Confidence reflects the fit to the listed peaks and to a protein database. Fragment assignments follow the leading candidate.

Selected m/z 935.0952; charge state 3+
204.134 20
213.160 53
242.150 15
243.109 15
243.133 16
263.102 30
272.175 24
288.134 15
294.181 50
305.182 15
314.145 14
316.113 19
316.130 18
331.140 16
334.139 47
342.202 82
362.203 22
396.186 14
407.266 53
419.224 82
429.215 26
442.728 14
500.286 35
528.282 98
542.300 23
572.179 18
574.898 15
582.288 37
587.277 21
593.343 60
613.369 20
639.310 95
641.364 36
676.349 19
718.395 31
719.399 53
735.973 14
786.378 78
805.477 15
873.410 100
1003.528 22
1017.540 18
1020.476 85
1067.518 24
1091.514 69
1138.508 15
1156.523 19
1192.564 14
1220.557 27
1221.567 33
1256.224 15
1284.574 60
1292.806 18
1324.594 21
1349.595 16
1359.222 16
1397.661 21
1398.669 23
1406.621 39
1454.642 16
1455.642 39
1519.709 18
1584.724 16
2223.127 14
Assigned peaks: 204.134 -> y2; 305.182 -> y3; 362.203 -> y4; 419.224 -> y5; 582.288 -> y6; 639.310 -> y7; 786.378 -> y8; 873.410 -> y9; 1020.476 -> y10; 1091.514 -> y11; 1220.557 -> y12; 1349.595 -> y13; 1406.621 -> y14; 1519.709 -> y15; 1156.523 -> b10; 1284.574 -> b11; 1397.661 -> b12; 1138.508 -> b10-H2O; 242.150 -> internal QL; 316.113 -> internal GEE; 331.140 -> internal GWS; 1221.567 -> y12 iso1; 1398.669 -> b12 iso1
Call: IGWSLNHC[+57.0215]STQLGEEAFSFGYGGTGK
Confidence in the match: 99%
Alternative assignments: n/a
PTMs: carbamidomethylation on C8
Elemental formula: C124H179N33O40S
Theoretical neutral mass: 2802.2708 Da
Mass error: -2.5 ppm
Bond coverage: 15 of 25
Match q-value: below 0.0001
From protein: Heterogeneous nuclear ribonucleoprotein U-like 1 (hnrnpul1, A0A8P4KHD6)
Position in protein: 338-363
Order not fixed by the main ion series: I1-T10, G25-K26

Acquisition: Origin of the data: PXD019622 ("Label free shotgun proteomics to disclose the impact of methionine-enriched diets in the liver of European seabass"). Sample organism: Dicentrarchus labrax. Sample details: material: liver; time: 85 days of feeding. The enzyme used for digestion was trypsin. Data acquired on Q Exactive.